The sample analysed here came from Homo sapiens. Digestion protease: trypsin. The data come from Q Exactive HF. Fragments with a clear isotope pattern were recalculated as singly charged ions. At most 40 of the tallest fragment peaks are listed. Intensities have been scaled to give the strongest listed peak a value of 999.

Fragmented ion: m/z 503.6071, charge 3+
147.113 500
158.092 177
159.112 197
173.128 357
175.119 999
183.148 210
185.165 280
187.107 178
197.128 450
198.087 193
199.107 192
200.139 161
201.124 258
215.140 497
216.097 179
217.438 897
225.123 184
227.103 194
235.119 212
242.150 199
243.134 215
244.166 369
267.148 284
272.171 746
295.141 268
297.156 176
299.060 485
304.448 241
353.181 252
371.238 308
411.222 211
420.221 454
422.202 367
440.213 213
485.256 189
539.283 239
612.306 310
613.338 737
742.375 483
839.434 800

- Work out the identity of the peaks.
  175.119 y1; 272.171 y2; 371.238 y3; 613.338 y5; 742.375 y6; 839.434 y7; 420.221 y7 2+; 243.134 b2; 158.092 y1-NH3; 225.123 b2-H2O; 353.181 b3-H2O; 440.213 b4-H2O; 539.283 b5-H2O; 215.140 a2; 159.112 internal-SV-CO; 187.107 internal-SV; 197.128 internal-VP; 198.087 internal-QS-H2O; 199.107 internal-PE-CO; 216.097 internal-QS; 227.103 internal-PE; 242.150 internal-IQ

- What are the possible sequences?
  1. EIQSVLPENQVPR, 99%

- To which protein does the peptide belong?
  1,25-dihydroxyvitamin D(3) 24-hydroxylase, mitochondrial (CYP24A1, Q07973), residues 355 to 367.

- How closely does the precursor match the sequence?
  The calculated m/z equals 503.6071; accordingly, the error equals 0.0 ppm.

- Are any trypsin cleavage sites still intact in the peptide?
  None.